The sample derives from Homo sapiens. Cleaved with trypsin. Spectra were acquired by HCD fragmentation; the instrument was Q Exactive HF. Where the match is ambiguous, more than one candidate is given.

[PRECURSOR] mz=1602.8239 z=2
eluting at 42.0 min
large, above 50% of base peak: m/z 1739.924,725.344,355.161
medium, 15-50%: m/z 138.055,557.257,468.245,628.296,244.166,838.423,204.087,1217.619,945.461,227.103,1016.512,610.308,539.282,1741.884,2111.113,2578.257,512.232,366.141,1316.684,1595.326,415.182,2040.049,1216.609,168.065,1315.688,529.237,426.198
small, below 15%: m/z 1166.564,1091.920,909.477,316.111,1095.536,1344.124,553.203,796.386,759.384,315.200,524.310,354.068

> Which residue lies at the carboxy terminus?
K = lysine.

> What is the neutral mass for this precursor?
3203.633 Da, which is the difference m/z − 1.00728 multiplied by 2.

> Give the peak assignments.
y16 1739.924, b8 725.344, int PEQ 355.161, b6 557.257, int PEQI 468.245, b7 628.296, y2 244.166, y11 iso1 1217.619, y8 945.461, int PE 227.103, y9 1016.512, int PEQIA 539.282, y12 iso1 1316.684, b4 415.182, y11 1216.609, y12 1315.688, int APEQ 426.198, b12 1166.564, b3 316.111, b11 1095.536, y7 759.384, y3 315.200, int PEVVV 524.310

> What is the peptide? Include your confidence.
#1 ADEVAAAPEQIAADIPEVVVSLAWDESLAPK, probability 0.99

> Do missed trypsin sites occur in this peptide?
Count: 0.

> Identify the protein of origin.
Neutrophil defensin 3 (DEFA3, P59666), residues 26 to 56; number of other genes with the same peptide: 1.

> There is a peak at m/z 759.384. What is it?
Identity of m/z 759.384: y7 - the last 7 residues (DESLAPK), charge 1+.

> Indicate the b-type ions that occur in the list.
b3, b4, b6, b7, b8, b11 and b12.